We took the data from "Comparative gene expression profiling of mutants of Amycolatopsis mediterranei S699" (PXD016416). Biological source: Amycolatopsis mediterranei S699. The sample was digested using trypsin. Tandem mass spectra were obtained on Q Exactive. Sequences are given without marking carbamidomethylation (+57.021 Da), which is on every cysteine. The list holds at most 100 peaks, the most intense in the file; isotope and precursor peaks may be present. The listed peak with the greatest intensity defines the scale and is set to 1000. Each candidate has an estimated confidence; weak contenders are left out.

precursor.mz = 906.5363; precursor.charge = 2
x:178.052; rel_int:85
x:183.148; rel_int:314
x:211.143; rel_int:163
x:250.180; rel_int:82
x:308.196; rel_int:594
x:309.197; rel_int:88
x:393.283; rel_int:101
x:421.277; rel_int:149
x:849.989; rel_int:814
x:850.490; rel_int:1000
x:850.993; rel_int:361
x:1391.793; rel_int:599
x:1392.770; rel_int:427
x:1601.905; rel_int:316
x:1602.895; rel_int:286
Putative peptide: LPPLPDLTGPDVLLVPR
Est. probability: 0.90
Other possibilities: none found
Calculated mass: 1811.0557 Da | Precursor mass error: +1.3 ppm | Intensity explained: 89% | Protein's organism: Amycolatopsis mediterranei
Peak identities: [(183.15, "a2"), (211.14, "b2"), (308.20, "b3"), (309.20, "b3 iso1"), (393.28, "a4"), (421.28, "b4"), (849.99, "y16++"), (850.49, "y16++ iso1"), (850.99, "y16++ iso2"), (1391.79, "y13"), (1601.91, "y15"), (1602.90, "y15 iso1")]